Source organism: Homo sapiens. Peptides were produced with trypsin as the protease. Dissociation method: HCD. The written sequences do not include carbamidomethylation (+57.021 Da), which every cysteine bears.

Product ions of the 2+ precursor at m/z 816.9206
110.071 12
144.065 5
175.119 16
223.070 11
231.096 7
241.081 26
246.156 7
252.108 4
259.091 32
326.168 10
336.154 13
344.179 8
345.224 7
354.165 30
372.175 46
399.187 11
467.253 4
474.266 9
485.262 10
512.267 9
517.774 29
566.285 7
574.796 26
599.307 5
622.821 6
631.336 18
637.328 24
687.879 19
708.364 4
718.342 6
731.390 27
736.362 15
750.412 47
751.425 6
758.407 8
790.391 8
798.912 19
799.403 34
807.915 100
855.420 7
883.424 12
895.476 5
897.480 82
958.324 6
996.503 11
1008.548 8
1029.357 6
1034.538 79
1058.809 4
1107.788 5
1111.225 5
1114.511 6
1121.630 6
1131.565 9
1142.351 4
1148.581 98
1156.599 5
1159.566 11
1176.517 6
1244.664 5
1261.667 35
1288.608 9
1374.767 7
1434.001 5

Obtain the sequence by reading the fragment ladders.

The precursor m/z of 816.9206 at charge 2+ translates to a neutral mass of 1631.827 Da.

Beginning at water plus a proton (19.018), read the y ions from the C-terminus:
y1 175.119: +156.101 = R
y2 246.156: +71.037 = A
y3 345.224: +99.068 = V
y4 474.266: +129.042 = E
y5 637.328: +163.062 = Y
y6 750.412: +113.084 = L/I
y7 897.480: +147.068 = F
y8 1034.538: +137.058 = H
y9 1148.581: +114.043 = N
y10 1261.667: +113.086 = L/I
Remainder from the last y ion to MH+: 371.17 = a gap, not read here

Reading the b ions from the N-terminus, with a proton (1.007) as the start:
b2 259.091: +258.084 = a gap consistent with E + E
b3 372.175: +113.084 = L/I
b4 485.262: +113.087 = L/I
b5 599.307: +114.045 = N
b6 736.362: +137.055 = H
b7 883.424: +147.062 = F
b8 996.503: +113.079 = L/I
b9 1159.566: +163.063 = Y
b10 1288.608: +129.042 = E
Whole peptide (MH+, less water) minus the last b ion: 326.22 = a gap, not read here

The steps fix <258.084>LLNHFLYEVAR, where a mass stands for residues that they leave open. I and L are not distinguished.

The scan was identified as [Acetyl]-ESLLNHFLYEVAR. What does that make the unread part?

The gap of 258.084 is [Acetyl]-ES, calculated 258.085.
The whole peptide comes to 1631.831 Da, against 1631.827 measured.

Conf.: 99%
Peaks accounted for: imm H at 110.071, a1 at 144.065, y1 at 175.119, a2 at 231.096, b2-H2O at 241.081, y2 at 246.156, internal NH at 252.108, b2 at 259.091, a3 at 344.179, y3 at 345.224, b3-H2O at 354.165, b3 at 372.175, b4-H2O at 467.253, y4 at 474.266, b4 at 485.262, y8 2+ at 517.774, y9-NH3 2+ at 566.285, y9 2+ at 574.796, b5 at 599.307, y10-NH3 2+ at 622.821, y10 2+ at 631.336, y5 at 637.328, y11 2+ at 687.879, a6 at 708.364, b6-H2O at 718.342, y12 2+ at 731.390, b6 at 736.362, y6 at 750.412, precursor-H2O 2+ at 807.915, b7 at 883.424, y7 at 897.480, b8 at 996.503, y8 at 1034.538, y9-NH3 at 1131.565, y9 at 1148.581, b9 at 1159.566, y10 at 1261.667, b10 at 1288.608